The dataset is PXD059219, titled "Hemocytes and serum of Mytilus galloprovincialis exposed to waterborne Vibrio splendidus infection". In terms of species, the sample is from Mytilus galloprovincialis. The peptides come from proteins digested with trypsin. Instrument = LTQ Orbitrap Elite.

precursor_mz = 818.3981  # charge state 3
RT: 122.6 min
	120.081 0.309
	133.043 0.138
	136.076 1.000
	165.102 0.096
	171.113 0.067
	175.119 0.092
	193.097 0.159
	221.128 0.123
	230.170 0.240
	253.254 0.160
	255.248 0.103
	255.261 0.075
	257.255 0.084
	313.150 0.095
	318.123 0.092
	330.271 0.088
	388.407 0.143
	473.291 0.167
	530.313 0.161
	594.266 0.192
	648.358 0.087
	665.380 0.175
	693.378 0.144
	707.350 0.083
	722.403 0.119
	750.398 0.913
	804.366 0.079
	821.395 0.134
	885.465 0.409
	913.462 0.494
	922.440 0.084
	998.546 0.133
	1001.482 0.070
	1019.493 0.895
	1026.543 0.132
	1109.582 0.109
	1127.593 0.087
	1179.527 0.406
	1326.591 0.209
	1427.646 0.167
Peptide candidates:
* K[TMT6plex]DGYGYLTFC[Carbamidomethyl]PTNLGTTC[Carbamidomethyl]R - near certain
PTMs: a TMT 6/10/11-plex tag on K1, carbamidomethylation on C10 and carbamidomethylation on C18
Theoretical neutral mass: 2452.1718 Da
Mass error: +0.3 ppm
Intensity explained: 88%
Cleavages seen: 14 of 18
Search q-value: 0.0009
Residues whose order the peaks leave open: K1-D2, G15-C18
Fragment ions:
Imm-F 120.08
Imm-C(cam) 133.04
Imm-Y 136.08
LG internal 171.11
y1+ 175.12
intact tag 230.17
PTN internal 313.15
y2-NH3+ 318.12
a1+ 330.27
b2+ 473.29
b3+ 530.31
y5+ 594.27
a4+ 665.38
b4+ 693.38
y6+ 707.35
a5+ 722.40
b5+ 750.40
y7-NH3+ 804.37
y7+ 821.40
a6+ 885.47
b6+ 913.46
y8+ 922.44
a7+ 998.55
y9-H2O+ 1001.48
y9+ 1019.49
b7+ 1026.54
b8-H2O+ 1109.58
b8+ 1127.59
y10+ 1179.53
y11+ 1326.59
y12+ 1427.65